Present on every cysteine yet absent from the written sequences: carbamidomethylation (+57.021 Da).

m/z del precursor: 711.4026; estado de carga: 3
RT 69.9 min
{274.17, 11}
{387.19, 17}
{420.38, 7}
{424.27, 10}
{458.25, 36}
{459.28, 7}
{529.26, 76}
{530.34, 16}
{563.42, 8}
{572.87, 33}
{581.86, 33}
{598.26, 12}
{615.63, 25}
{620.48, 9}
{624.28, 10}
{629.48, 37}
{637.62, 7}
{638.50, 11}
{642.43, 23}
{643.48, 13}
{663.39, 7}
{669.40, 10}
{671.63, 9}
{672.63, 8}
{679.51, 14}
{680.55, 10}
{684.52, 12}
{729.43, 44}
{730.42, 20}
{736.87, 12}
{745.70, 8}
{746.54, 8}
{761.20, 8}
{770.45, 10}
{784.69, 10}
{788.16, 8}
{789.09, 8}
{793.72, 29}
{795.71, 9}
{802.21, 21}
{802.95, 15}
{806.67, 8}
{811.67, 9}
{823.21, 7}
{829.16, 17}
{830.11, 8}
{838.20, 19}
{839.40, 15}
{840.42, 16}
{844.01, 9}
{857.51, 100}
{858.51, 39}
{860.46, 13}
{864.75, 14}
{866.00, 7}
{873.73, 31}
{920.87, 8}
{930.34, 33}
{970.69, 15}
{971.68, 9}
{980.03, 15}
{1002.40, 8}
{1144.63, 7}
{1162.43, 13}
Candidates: {"QYKPVVYS[-18.0106]NTIQSLAAIVR": "25%", "QYKPVVYSNT[-18.0106]IQSLAAIVR": "20%"}
Matched peaks, assuming the first:
m/z 857.51: y8
m/z 529.26: y5
m/z 729.43: y7
m/z 858.51: y8 13C
m/z 629.48: b11-H2O^2+
m/z 458.25: y4
m/z 572.87: b10-H2O^2+
m/z 581.86: b10^2+
m/z 930.34: b17^2+
m/z 873.73: b16^2+
m/z 642.43: y6
m/z 730.42: y7 13C
m/z 838.20: b15^2+
m/z 387.19: y3
m/z 840.42: y8-NH3
m/z 530.34: y5 13C
m/z 980.03: b18^2+
m/z 970.69: b18-H2O^2+ or y9
m/z 860.46: b7-H2O
m/z 1162.43: b10
m/z 598.26: b5-H2O
m/z 736.87: b13-H2O^2+
m/z 274.17: y2
m/z 638.50: b11^2+
m/z 1002.40: y18^2+
m/z 459.28: y4 13C
m/z 1144.63: b10-H2O

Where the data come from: Species in the dataset: Mus musculus and Rattus norvegicus. Sample details: material: brain membrane fraction; treatment: affinity purification with anti-NXPH1; method: Orbitrap Elite, CID top10. The proteins underwent trypsin digestion. Fragmentation: CID. Fragment masses are of low resolution, good to about 0.5 m/z.